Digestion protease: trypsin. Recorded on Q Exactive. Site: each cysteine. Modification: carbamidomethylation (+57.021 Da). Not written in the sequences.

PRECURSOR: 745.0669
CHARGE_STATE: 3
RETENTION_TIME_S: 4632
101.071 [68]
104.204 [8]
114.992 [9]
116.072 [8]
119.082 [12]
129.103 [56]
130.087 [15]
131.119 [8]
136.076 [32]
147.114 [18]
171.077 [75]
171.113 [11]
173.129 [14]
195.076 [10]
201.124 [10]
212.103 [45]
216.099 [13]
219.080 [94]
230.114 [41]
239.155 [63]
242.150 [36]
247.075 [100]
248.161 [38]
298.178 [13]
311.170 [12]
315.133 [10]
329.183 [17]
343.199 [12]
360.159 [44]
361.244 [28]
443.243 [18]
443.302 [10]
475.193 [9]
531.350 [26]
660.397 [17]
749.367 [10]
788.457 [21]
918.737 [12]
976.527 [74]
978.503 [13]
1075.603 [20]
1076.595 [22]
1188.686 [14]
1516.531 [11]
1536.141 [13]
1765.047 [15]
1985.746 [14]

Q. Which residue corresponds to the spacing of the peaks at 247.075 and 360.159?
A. The peaks are 113.084 apart, matching leucine or isoleucine (L/I) with residue mass 113.084.

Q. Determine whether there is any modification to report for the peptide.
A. No modifications to list.

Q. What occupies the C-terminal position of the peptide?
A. That is lysine (K).

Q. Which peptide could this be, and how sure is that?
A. DMIQSLQTQIVSTQEGLLTK - 99%

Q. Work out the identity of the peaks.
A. 147.114 y1 | 248.161 y2 | 361.244 y3 | 531.350 y5 | 660.397 y6 | 788.457 y7 | 976.527 y9 | 1075.603 y10 | 1188.686 y11 | 247.075 b2 | 360.159 b3 | 129.103 y1-H2O | 130.087 y1-NH3 | 116.072 y2-NH3²⁺ | 219.080 a2 | 171.113 internal-GL | 173.129 internal-SL-CO | 201.124 internal-SL | 212.103 internal-QT-H2O | 216.099 internal-QS | 230.114 internal-QT | 242.150 internal-IQ | 311.170 internal-IQS-H2O | 315.133 internal-QEG | 329.183 internal-IQS | 343.199 internal-LQT | 101.071 imm Q

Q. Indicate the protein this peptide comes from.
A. Uncharacterized protein (FUT82_04485, A0A0B7GW31, Treponema phagedenis), residues 768 to 787.

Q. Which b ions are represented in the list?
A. b2 and b3.

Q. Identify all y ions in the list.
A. y1, y2, y3, y5, y6, y7, y9, y10 and y11.